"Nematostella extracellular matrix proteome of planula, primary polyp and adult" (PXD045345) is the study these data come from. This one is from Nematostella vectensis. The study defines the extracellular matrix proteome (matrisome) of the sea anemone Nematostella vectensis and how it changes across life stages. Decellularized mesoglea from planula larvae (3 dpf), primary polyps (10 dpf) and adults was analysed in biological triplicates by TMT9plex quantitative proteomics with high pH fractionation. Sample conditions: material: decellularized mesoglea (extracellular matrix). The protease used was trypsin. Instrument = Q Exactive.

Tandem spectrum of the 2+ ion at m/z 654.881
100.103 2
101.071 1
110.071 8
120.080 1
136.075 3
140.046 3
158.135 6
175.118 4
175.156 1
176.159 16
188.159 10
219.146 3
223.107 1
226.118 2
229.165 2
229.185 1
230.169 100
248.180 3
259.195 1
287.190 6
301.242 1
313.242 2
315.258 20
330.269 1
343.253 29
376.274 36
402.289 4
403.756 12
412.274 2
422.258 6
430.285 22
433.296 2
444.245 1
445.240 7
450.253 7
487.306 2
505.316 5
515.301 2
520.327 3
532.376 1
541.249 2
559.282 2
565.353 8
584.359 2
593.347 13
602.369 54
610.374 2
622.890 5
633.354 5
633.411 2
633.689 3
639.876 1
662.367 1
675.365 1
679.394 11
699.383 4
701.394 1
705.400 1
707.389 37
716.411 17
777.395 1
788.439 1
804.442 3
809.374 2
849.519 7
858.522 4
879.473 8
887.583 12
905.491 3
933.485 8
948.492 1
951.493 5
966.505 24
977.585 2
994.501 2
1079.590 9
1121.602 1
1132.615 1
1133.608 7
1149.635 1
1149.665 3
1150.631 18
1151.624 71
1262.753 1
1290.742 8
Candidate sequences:
1. (+229.16)-LSYNPEK(+229.16), 99%
PTMs: a TMT 6/10/11-plex tag on the N-terminus and a TMT 6/10/11-plex tag on K7 | Formula: C54[13C]8H99N11[15N]2O17 | Intensity explained: 58% | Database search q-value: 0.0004 | Organism: Nematostella vectensis | Stretches of unproven order: none
Ion assignments:
* 136.075 = immonium Y
* 230.169 = tag ion
* 315.258 = a1
* 343.253 = b1
* 376.274 = y1
* 402.289 = a2
* 412.274 = b2-H2O
* 430.285 = b2
* 487.306 = y2-H2O
* 505.316 = y2
* 565.353 = a3
* 584.359 = y3-H2O
* 593.347 = b3
* 602.369 = y3
* 679.394 = a4
* 699.383 = y4-NH3
* 707.389 = b4
* 716.411 = y4
* 804.442 = b5
* 879.473 = y5
* 905.491 = a6
* 933.485 = b6
* 948.492 = y6-H2O
* 966.505 = y6